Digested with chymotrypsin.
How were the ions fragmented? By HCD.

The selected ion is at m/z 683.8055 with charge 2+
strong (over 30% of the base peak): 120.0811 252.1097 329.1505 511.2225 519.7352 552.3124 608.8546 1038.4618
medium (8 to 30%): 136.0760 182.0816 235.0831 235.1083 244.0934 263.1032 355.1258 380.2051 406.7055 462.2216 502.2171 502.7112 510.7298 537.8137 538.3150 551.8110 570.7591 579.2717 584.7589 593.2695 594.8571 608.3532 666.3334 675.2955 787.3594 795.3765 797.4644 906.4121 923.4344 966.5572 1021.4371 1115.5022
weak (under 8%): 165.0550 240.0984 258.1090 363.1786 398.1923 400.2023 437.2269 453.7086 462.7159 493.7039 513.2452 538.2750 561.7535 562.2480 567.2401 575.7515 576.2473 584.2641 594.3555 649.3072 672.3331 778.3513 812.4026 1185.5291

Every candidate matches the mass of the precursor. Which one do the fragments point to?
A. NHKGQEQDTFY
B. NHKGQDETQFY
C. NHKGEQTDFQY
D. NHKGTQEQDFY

NHKGTQEQDFY, option D. Matched b and y ions per candidate: 10 for A, 10 for B, 9 for C and 16 for D.

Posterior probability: 0.99
Explained peaks:
182.0816,y1
329.1505,y2
1115.5022,y9
252.1097,b2
380.2051,b3
437.2269,b4
538.2750,b5
666.3334,b6
795.3765,b7
398.1923,b7++
923.4344,b8
462.2216,b8++
1038.4618,b9
519.7352,b9++
1185.5291,b10
593.2695,b10++
235.0831,b2-NH3
363.1786,b3-NH3
649.3072,b6-NH3
778.3513,b7-NH3
906.4121,b8-NH3
453.7086,b8-NH3++
1021.4371,b9-NH3
510.7298,b9-H2O++
511.2225,b9-NH3++
584.2641,b10-H2O++
584.7589,b10-NH3++
675.2955,precursor-NH3++
235.1083,int DF-CO
240.0984,int QE-H2O
244.0934,int QD
258.1090,int QE
263.1032,int DF
120.0811,immonium F
136.0760,immonium Y